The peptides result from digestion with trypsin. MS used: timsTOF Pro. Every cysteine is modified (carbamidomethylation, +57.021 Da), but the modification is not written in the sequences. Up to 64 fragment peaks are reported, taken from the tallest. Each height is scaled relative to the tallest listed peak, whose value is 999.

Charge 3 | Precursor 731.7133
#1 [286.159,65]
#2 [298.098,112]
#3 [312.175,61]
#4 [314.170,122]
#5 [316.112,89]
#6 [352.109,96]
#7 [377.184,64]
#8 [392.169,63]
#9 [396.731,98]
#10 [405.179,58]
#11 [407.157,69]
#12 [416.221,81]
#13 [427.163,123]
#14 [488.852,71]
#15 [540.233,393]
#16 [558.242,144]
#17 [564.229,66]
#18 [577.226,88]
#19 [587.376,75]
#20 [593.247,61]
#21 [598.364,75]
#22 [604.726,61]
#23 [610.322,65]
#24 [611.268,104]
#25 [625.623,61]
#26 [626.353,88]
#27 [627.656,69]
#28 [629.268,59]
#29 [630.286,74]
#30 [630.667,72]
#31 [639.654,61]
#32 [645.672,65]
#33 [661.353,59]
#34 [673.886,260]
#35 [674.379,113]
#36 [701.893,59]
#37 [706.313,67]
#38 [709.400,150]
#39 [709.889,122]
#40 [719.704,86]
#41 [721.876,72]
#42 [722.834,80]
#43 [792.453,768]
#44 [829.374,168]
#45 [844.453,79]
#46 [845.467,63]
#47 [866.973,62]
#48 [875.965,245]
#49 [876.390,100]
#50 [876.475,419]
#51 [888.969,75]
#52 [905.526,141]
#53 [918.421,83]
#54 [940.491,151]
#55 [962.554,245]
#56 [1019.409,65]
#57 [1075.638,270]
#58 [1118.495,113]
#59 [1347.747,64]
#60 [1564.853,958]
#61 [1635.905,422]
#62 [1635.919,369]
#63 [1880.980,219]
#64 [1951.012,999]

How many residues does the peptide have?
21 residues long.

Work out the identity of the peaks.
y19	1951.012
y15	1564.853
y7	792.453
y16	1635.905
y17++ isotope	876.475
b5-H2O	540.233
y10	1075.638
y13++	673.886
y17++	875.965
y9	962.554
b8-H2O	829.374
y18++	940.491
y14++	709.400
b5	558.242
y8	905.526
b3	314.170
b11	1118.495
b6-H2O	611.268
y7++	396.731
int AED	316.112
y17-H2O++	866.973
b6	629.268
int DAFA	405.179

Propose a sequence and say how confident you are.
ELAEDAFAGDVIGIPNHGVLR [99%]

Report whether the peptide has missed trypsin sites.
Zero missed sites.

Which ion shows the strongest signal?
Peak m/z 1951.012 -> y19: the last 19 residues (AEDAFAGDVIGIPNHGVLR), charge 1+.

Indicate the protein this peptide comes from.
Peptide chain release factor 3 (prfC, A0A0H3C769), residues 359 to 379.

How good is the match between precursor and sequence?
The expected m/z is 731.7148, making the error -2.1 ppm.